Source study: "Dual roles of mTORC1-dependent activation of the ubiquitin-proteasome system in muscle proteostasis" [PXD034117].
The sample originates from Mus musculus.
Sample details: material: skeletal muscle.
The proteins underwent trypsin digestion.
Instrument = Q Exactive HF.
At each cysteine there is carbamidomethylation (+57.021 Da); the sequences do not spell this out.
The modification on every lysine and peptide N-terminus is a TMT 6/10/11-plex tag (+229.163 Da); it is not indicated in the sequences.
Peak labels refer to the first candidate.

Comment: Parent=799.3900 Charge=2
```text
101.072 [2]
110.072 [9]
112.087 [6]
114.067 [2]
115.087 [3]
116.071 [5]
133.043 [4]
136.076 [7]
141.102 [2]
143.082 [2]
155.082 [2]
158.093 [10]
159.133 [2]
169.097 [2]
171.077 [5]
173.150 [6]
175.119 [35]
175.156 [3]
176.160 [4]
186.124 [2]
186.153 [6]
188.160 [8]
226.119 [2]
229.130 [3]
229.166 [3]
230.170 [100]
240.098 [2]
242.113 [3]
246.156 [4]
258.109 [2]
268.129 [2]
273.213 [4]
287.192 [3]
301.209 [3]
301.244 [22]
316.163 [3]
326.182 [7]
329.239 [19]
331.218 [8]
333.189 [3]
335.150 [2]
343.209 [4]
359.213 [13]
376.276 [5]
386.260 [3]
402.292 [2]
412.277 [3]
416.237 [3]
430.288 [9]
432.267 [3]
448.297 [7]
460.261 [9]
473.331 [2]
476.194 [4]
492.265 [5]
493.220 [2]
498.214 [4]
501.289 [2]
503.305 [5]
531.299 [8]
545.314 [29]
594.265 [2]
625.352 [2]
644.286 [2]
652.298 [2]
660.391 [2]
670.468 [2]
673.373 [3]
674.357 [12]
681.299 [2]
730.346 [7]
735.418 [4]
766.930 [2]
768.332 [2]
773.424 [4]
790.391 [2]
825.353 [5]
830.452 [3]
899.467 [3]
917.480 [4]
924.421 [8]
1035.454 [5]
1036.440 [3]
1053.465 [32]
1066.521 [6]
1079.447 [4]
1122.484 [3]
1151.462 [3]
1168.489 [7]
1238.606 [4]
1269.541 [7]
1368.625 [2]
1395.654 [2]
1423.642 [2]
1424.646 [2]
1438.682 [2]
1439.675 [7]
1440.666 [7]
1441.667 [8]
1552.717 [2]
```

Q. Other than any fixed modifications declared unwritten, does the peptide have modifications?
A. Yes. What should be reported: deamidation on N3.

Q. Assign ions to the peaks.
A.
175.119 → y1
246.156 → y2
333.189 → y3
493.220 → y4
594.265 → y5
681.299 → y6
768.332 → y7
825.353 → y8
924.421 → y9
1053.465 → y10
1168.489 → y11
1269.541 → y12
329.239 → b1
430.288 → b2
545.314 → b3
674.357 → b4
773.424 → b5
830.452 → b6
917.480 → b7
158.093 → y1-NH3
229.130 → y2-NH3
316.163 → y3-NH3
476.194 → y4-NH3
1035.454 → y10-H2O
1036.440 → y10-NH3
1151.462 → y11-NH3
412.277 → b2-H2O
899.467 → b7-H2O
301.244 → a1
402.292 → a2
790.391 → precursor-H2O(2+)
112.087 → imm. R-NH3
133.043 → imm. C(cam)
230.170 → intact tag

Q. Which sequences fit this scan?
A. VTN(deam)EVGSSTCSAR (0.99)

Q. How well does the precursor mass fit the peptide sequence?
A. The computed m/z is 799.3881; the error is therefore +2.4 ppm.